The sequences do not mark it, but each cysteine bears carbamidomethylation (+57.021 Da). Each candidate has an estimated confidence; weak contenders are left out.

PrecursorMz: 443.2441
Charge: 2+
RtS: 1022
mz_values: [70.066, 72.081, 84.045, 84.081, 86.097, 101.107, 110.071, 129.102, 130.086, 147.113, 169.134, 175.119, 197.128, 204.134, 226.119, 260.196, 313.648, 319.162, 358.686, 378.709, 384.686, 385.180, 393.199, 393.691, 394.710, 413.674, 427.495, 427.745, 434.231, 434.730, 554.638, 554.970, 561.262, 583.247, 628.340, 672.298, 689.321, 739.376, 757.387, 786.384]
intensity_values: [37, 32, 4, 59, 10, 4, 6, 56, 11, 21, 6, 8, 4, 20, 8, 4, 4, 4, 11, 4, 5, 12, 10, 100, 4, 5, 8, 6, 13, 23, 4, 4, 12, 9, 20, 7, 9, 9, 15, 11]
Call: KESGHSLK, probability 0.95
Formula: C37H64N12O13
Calculated mass: 884.4716 Da
Intensity explained: 43%
Protein match: Sorting and assembly machinery component 50 homolog (SAMM50, Q9Y512)
Residues: 248-255
Order taken from the database: S3-S6
Peak assignments: 84.081 = imm(K-NH3); 129.102 = y1-H2O; 434.730 = p-NH3^2+; 147.113 = y1; 628.340 = y6; 757.387 = y7; 434.231 = p-H2O^2+; 130.086 = y1-NH3; 86.097 = imm(L/I); 739.376 = b7; 110.071 = imm(H); 101.107 = a1; 260.196 = y2; 84.045 = imm(E-H2O); 313.648 = b6^2+

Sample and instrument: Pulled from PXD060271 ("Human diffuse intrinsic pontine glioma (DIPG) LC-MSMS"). Species of origin: Homo sapiens. Enzyme: trypsin. Instrument: Q Exactive HF, HCD.